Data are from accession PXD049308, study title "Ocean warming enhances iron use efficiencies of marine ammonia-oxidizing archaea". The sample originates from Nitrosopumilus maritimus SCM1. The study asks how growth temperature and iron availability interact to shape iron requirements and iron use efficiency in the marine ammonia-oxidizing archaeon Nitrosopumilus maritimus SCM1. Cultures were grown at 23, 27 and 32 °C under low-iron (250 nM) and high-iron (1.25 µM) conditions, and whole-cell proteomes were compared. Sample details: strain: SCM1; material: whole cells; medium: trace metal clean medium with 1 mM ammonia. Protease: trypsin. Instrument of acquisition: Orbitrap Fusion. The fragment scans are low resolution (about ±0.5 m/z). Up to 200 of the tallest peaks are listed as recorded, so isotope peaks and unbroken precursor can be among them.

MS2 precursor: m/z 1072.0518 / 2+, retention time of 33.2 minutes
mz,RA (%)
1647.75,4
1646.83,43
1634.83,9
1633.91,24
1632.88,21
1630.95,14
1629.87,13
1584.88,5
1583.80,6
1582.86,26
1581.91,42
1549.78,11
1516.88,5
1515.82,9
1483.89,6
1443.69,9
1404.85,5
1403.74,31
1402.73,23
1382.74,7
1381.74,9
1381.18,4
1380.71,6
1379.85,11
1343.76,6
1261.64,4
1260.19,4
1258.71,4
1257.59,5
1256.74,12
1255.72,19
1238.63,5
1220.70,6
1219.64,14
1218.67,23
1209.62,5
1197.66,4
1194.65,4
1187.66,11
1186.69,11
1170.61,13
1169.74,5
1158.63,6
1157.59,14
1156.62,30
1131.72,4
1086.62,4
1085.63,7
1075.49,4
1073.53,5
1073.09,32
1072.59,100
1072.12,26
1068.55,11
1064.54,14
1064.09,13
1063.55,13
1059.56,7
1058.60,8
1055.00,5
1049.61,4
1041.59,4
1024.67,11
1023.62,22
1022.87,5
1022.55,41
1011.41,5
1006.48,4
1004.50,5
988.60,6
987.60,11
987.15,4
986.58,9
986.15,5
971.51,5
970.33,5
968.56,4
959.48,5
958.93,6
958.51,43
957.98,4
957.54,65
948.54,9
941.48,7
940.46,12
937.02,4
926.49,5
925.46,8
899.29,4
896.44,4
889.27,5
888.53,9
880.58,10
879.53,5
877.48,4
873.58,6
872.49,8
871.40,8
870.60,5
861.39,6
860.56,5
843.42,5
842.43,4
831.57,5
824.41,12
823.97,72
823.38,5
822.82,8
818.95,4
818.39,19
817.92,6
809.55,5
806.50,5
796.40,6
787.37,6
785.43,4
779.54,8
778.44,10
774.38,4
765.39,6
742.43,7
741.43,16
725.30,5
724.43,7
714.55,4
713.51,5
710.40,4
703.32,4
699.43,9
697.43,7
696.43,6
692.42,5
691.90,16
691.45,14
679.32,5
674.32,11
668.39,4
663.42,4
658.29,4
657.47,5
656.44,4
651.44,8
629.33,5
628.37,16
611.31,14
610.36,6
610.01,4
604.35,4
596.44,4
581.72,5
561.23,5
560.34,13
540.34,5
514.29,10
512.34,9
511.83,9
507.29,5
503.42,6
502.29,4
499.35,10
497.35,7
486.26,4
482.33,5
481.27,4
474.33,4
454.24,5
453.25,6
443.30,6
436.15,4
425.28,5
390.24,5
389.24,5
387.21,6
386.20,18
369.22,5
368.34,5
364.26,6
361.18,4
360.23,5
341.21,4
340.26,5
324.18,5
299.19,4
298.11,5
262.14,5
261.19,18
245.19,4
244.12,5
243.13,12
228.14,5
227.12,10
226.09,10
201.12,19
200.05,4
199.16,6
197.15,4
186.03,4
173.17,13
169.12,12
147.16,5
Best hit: GDVNKNIFVAQPWNGLENK (prob. 99%)
Modified residues: none; Molecular formula: C96H147N27O29; Monoisotopic mass: 2142.0858 Da; Precursor mass error: +1.5 ppm; Cleavages seen: 15 of 18; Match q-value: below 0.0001; Protein match: Copper-containing nitrite reductase (Nmar_1667, A9A1P8); Protein positions: 276-294; Organism: Nitrosopumilus maritimus; Neutral mass: 2142.089 Da
Marked peaks: y1+ at 147.16, b2+ at 173.17, y2-H2O+ at 243.13, y2+ at 261.19, b4+ at 386.20, b4+ M+1 at 387.21, y3+ at 390.24, b5-NH3+ at 497.35, y4+ at 503.42, b5+ at 514.29, y5+ at 560.34, y5+ M+1 at 561.23, b6-H2O+ at 610.36, b6-NH3+ at 611.31, b6+ at 628.37, b6+ M+1 at 629.33, y6-H2O+ at 656.44, y6+ at 674.32, a7+ at 713.51, b7-NH3+ at 724.43, b7+ at 741.43, b7+ M+1 at 742.43, y7-H2O+ at 842.43, y7-NH3+ at 843.42, b8-NH3+ at 871.40, b8+ at 888.53, y8-NH3+ at 940.46, y8-NH3+ M+1 at 941.48, y8+ at 957.54, b9+ at 987.60, b9+ M+1 at 988.60, b10-NH3+ at 1041.59, b10+ at 1058.60, b10+ M+1 at 1059.56, y9-NH3+ at 1068.55, y9+ at 1085.63, y9+ M+1 at 1086.62, y10+ at 1156.62, y10+ M+1 at 1157.59, b11+ at 1186.69, y11-NH3+ at 1238.63, y11+ at 1255.72, y11+ M+1 at 1256.74, y12+ at 1402.73, y13+ at 1515.82, y13+ M+1 at 1516.88, y14+ at 1629.87, y14+ M+1 at 1630.95